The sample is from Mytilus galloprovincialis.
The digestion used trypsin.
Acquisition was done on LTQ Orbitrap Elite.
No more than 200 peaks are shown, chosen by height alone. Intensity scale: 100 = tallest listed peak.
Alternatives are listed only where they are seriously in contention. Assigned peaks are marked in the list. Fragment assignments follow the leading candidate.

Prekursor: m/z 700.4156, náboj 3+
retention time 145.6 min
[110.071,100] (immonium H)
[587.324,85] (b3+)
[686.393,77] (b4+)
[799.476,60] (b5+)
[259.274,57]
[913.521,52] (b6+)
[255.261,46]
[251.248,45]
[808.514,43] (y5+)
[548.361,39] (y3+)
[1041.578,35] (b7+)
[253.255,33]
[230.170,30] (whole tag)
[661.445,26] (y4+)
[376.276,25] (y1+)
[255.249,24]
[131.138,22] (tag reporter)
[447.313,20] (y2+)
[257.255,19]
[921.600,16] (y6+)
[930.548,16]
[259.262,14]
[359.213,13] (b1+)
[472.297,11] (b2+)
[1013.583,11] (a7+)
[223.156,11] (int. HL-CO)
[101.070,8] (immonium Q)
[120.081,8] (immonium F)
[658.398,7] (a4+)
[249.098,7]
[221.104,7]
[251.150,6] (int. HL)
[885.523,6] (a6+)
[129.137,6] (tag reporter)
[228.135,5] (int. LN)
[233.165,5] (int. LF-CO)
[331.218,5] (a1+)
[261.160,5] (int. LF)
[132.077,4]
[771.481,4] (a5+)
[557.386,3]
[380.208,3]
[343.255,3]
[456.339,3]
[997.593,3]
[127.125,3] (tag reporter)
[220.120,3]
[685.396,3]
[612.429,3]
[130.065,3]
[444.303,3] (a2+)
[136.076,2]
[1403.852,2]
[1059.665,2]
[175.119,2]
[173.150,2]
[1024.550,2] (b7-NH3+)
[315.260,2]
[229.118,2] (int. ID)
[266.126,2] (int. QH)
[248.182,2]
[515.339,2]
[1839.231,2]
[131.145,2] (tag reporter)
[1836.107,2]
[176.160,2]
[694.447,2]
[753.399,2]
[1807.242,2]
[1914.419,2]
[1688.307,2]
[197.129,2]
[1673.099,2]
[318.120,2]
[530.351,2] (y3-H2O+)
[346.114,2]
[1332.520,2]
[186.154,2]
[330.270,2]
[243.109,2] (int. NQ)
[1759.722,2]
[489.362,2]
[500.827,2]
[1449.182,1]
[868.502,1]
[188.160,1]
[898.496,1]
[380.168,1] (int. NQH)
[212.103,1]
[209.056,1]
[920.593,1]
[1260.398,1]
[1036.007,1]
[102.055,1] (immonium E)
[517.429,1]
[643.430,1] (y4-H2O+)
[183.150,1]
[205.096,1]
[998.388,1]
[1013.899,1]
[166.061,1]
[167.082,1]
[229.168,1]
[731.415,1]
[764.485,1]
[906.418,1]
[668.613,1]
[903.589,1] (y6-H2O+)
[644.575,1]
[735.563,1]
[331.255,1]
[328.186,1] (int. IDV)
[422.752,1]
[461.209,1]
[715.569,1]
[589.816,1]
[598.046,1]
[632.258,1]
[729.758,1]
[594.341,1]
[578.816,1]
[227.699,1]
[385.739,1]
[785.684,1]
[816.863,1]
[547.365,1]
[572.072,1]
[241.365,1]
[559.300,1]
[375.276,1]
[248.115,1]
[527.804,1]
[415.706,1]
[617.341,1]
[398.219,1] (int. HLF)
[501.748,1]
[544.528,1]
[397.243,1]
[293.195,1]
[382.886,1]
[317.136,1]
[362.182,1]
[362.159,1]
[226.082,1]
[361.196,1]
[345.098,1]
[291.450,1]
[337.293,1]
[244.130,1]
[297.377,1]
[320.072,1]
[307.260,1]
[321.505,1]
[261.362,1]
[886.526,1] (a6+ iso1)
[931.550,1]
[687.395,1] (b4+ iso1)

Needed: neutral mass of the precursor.
Result 2098.225 Da; calc: (m/z − 1.00728) × 3.

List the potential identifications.
[TMT6plex]-EIDVLNQHLFLTAK[TMT6plex] [almost certain]

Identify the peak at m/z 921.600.
Ion: y6+. m/z: 921.600. Corresponds to the last 6 residues (LFLTAK), charge 1+.

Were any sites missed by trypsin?
Count: 0.

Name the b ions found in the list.
b1, b2, b3, b4, b5, b6 and b7.

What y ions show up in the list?
y1, y2, y3, y4, y5 and y6.